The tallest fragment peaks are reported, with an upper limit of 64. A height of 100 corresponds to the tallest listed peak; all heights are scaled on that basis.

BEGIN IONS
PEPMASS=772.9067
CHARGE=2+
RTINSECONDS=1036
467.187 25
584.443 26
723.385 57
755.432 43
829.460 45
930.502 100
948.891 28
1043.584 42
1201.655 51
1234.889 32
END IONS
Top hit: ANGTSALTAQNGK(ac)AAK
Reliability: 80%
Runners-up: ANGTSALTAQNGKAAK(ac), probability 10%
These differ only in where the modification sits.
Species: Homo sapiens
Identified fragments, taking the likeliest candidate: 829.460 = y8 | 930.502 = y9 | 1043.584 = y10 | 1201.655 = y12

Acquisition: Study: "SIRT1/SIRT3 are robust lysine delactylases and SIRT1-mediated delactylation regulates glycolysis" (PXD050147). The sample is from Homo sapiens. Enzyme used for proteolysis: trypsin. Instrument and fragmentation method: Q Exactive HF, HCD.